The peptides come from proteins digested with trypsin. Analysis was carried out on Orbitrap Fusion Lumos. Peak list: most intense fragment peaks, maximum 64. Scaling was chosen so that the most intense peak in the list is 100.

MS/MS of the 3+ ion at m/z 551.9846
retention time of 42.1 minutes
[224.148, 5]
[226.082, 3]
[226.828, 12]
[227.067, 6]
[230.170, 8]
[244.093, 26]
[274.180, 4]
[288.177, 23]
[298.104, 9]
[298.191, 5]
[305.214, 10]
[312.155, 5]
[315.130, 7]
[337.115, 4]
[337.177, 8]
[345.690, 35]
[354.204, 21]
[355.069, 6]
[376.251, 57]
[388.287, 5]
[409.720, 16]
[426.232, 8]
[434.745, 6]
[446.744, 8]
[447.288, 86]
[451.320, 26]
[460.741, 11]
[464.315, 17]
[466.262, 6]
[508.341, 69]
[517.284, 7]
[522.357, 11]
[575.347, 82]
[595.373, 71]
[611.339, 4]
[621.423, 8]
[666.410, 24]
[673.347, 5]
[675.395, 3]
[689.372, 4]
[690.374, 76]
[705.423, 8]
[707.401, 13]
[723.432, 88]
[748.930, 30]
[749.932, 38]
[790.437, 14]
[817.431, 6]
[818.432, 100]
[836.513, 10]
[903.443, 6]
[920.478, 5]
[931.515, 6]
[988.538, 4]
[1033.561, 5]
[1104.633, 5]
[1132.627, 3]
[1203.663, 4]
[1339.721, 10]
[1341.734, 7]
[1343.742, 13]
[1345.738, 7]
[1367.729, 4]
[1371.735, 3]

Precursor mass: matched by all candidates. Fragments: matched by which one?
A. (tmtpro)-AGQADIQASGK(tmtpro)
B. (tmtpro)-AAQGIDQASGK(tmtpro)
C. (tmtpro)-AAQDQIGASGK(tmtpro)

(tmtpro)-AAQDQIGASGK(tmtpro), labeled C. The b and y ion matches total 8 for A, 9 for B and 14 for C.

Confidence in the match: high, 99%
Annotation: int QD at 244.093, y3^2 at 298.191, tag ion at 305.214, int AQD at 315.130, b1 at 376.251, b2 at 447.288, y1 at 451.320, y2 at 508.341, b3 at 575.347, y3 at 595.373, y4 at 666.410, b4-NH3 at 673.347, b4 at 690.374, y5-H2O at 705.423, y5 at 723.432, a5 at 790.437, b5 at 818.432, y6 at 836.513, b6 at 931.515, b7 at 988.538